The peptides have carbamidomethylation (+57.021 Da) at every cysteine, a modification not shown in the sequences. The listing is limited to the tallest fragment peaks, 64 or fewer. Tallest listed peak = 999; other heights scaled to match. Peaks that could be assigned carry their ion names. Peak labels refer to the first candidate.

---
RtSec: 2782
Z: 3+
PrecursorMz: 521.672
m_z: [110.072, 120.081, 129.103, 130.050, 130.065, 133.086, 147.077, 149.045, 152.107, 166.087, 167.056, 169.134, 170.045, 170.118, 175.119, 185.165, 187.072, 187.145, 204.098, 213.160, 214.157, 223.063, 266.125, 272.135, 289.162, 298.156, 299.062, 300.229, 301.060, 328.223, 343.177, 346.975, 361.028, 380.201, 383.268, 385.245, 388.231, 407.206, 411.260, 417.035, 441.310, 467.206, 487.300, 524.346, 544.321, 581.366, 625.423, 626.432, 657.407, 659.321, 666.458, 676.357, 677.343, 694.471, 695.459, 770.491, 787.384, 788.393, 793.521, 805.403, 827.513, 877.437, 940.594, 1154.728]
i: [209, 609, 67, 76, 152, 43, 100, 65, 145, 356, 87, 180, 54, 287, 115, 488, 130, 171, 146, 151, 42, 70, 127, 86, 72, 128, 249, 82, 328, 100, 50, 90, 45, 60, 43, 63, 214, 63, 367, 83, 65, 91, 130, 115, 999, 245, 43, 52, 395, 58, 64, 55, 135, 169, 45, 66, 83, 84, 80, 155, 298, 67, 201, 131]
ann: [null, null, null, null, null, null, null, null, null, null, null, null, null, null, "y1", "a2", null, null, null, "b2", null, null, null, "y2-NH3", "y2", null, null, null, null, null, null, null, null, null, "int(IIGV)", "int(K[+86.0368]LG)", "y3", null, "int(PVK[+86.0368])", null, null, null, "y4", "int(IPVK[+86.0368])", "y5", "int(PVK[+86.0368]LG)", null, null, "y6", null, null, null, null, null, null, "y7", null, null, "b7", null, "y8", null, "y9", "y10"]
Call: VIPVK[+86.0368]LGIIGVVNR
Confidence: strong
Intensity explained: 43%
Cleavages seen: 11 of 13
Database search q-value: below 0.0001
Residues whose order the peaks leave open: V1-I2, P3-V4

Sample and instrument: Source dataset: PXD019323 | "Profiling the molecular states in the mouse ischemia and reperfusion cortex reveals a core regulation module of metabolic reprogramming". Taxon: Mus musculus. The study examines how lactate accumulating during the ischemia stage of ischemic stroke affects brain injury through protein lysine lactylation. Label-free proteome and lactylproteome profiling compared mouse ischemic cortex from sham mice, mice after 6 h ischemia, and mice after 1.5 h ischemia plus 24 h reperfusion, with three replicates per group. Proteins were digested with trypsin. The fragmentation method was HCD, and the measurements were made on Q Exactive Plus.